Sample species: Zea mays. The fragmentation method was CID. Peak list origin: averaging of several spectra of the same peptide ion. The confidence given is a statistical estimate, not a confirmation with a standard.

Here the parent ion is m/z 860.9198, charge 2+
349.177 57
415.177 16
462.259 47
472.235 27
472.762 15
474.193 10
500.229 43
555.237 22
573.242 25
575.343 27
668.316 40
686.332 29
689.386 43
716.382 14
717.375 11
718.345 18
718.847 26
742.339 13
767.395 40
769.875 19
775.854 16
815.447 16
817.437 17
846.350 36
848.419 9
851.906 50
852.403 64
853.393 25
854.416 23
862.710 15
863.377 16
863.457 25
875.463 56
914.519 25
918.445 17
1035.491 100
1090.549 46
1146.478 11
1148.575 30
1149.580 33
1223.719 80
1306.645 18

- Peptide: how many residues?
  It contains 15 residues.

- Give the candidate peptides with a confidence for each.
  * VADEGTLC[+57.0215]WNLLSSR [confident, 99%]

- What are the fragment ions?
  y8 1035.491, p-NH3^2 852.403, y3 349.177, y7 875.463, p-H2O^2 851.906, y4 462.259, y6 689.386, b7-H2O 668.316, b8 846.350, y9+i 1149.580, y9 1148.575, b7 686.332, y5 575.343, y12^2+i 718.847, b6 573.242, b6-H2O 555.237, y12^2 718.345, y11 1306.645, y13^2 775.854, b4 415.177, b10 1146.478

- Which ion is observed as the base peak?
  The m/z 1035.491 peak is y8, meaning the last 8 residues (CWNLLSSR), charge 1+.

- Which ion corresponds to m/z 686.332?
  m/z 686.332 is assigned as b7, that is, the first 7 residues (VADEGTL), charge 1+.